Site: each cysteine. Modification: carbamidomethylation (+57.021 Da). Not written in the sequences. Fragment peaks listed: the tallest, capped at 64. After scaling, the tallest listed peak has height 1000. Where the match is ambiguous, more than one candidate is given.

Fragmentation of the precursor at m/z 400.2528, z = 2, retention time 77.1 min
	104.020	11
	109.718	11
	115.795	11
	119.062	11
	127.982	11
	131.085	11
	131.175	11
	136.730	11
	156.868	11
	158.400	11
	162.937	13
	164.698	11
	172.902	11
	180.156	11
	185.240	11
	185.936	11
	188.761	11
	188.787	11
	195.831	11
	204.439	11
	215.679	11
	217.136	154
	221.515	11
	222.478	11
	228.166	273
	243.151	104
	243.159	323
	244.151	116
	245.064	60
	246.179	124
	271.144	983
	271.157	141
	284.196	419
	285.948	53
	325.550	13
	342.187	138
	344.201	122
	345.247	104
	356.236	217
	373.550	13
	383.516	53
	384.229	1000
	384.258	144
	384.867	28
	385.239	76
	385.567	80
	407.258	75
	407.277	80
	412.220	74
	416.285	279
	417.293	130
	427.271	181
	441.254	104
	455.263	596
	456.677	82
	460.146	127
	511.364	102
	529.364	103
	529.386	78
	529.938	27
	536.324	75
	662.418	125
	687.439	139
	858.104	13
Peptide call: GAAALAVVK [fair]
Identified fragments:
y2: 246.179
b4: 271.144
internal LAV: 284.196
y3: 345.247
b5: 384.229
y4: 416.285
b6: 455.263
y5: 529.364
b7-H2O: 536.324

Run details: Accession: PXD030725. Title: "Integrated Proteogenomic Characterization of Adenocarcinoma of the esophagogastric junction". The biological source of the sample is Homo sapiens. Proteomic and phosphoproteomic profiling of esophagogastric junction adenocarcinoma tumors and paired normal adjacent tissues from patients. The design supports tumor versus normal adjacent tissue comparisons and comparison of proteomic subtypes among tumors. Sample details: material: esophagogastric junction tissue. The proteins were cleaved with trypsin. The instrument in this experiment was autoflex.